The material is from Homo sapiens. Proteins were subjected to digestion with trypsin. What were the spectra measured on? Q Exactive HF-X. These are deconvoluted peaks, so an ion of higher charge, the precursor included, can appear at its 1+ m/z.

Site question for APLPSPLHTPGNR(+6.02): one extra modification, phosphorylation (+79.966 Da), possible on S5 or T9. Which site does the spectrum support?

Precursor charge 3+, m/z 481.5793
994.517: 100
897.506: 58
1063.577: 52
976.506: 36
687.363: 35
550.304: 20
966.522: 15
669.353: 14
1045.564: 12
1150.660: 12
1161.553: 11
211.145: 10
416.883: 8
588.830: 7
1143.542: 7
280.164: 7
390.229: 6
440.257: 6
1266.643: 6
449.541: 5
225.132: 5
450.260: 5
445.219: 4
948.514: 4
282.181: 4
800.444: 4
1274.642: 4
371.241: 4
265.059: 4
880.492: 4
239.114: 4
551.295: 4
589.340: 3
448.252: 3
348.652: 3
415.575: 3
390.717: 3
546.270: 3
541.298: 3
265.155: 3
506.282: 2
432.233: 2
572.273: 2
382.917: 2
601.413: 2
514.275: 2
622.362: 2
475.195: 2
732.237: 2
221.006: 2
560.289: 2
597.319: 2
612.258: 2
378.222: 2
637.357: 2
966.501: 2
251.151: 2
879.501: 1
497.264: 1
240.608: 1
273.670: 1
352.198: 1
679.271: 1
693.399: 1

The fragment evidence, y5 at 550.304, y6 at 687.363 and y8 at 897.506, agrees with S5 but not with T9. APLPS(+79.97)PLHTPGNR(+6.02), with S5 as the site.

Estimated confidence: 0.99
Peak annotations:
- 352.198: y3
- 225.132: y4^2
- 550.304: y5
- 687.363: y6
- 800.444: y7
- 897.506: y8
- 1161.553: y10
- 1274.642: y11
- 282.181: b3
- 546.270: b10^2
- 432.233: y4-NH3
- 669.353: y6-H2O
- 879.501: y8-H2O
- 966.522: y9-H3PO4
- 1063.577: y10-H3PO4
- 1143.542: y10-H2O
- 572.273: y10-H2O^2
- 588.830: y11-H3PO4^2
- 637.357: y12-H3PO4^2
- 448.252: b5-H3PO4
- 211.145: internal-PL
- 239.114: internal-HT
- 251.151: internal-LH
- 265.059: internal-PS(+79.97)
- 475.195: internal-PLPS(+79.97)
- 612.258: internal-PS(+79.97)PLH